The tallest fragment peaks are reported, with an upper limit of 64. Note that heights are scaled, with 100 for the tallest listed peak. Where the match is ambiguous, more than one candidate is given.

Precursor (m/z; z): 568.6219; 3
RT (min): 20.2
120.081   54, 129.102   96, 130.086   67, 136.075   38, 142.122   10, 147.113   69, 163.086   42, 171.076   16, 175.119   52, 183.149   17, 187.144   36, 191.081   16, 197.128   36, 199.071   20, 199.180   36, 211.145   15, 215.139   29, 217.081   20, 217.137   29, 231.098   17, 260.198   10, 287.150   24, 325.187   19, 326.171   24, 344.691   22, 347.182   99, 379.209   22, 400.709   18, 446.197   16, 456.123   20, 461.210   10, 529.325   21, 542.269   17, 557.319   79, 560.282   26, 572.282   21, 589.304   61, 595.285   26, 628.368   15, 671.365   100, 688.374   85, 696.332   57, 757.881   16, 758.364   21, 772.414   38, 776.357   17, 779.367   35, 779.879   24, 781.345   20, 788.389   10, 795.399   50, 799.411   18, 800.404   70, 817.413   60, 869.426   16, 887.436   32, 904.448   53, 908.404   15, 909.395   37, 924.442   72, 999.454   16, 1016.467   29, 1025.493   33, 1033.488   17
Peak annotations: {"147.113": "y1 +K", "589.304": "y5", "688.374": "y6 +V", "344.691": "y6 2+", "817.413": "y7 +E", "904.448": "y8 +S", "1033.488": "y9 +E", "191.081": "b1 +(+43.01)-F", "347.182": "b2 +R", "557.319": "b4 +PL", "671.365": "b5 +N", "800.404": "b6 +E", "400.709": "b6 2+", "887.436": "b7 +S", "779.367": "b13 2+", "129.102": "y1-H2O", "130.086": "y1-NH3", "572.282": "y5-NH3", "799.411": "y7-H2O", "869.426": "b7-H2O", "999.454": "b8-NH3", "163.086": "a1", "529.325": "a4", "772.414": "a6", "183.149": "int(PL-CO)", "199.071": "int(ES-H2O)", "211.145": "int(PL)", "217.081": "int(ES)", "325.187": "int(PLN)", "120.081": "F immonium"}
Candidates: {"(+43.01)-FRPLNESEVNRGDK": "99%"}
Mods: carbamylation on the N-terminus
Elemental formula: C71H114N24O25
Calculated monoisotopic mass: 1702.8387 Da
Error: +3.0 ppm
Intensity explained: 59%
From protein: Kinesin-1 heavy chain (KIF5B, P33176)
Position in protein: 15-28
Measured neutral mass: 1702.844 Da

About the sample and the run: Material from Homo sapiens was analysed. Experimental condition: material: lung tissue; clinical group: lung squamous cell carcinoma tumor; method: label-free LC-MS/MS, Q Exactive, basic reversed-phase fractionation; fraction: bRPLC fraction 07. Digest: trypsin. Fragmentation was carried out by HCD.